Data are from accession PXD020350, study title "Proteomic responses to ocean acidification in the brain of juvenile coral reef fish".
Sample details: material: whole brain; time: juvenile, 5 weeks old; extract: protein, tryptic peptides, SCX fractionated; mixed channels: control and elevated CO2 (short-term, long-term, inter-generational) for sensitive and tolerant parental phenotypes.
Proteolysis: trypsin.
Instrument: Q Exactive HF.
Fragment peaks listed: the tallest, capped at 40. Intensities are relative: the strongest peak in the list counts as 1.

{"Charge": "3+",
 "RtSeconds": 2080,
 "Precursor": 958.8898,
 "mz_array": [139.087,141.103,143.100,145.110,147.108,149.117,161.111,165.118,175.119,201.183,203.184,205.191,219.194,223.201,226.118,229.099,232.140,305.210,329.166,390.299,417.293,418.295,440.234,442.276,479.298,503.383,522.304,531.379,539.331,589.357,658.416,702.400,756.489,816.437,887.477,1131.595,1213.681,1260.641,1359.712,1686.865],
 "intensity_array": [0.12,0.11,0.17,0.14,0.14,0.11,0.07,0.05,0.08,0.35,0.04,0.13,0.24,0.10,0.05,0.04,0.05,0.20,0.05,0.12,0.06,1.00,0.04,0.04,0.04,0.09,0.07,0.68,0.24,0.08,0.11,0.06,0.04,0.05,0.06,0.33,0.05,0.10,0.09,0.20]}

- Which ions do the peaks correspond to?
  175.119 y1; 226.118 internal PQ; 229.099 internal PM; 232.140 y2; 390.299 a1; 418.295 b1; 442.276 y4; 503.383 a2; 522.304 y5-NH3; 531.379 b2; 539.331 y5; 658.416 internal PQK(+304.21); 702.400 y6; 756.489 b4; 816.437 y7; 887.477 y8; 1131.595 y10; 1260.641 y11; 1359.712 y12; 1686.865 y15

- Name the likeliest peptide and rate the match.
  (+304.21)-LIPQK(+304.21)PMVVEPFANYPPLGR [99%]

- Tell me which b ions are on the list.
  b1, b2 and b4.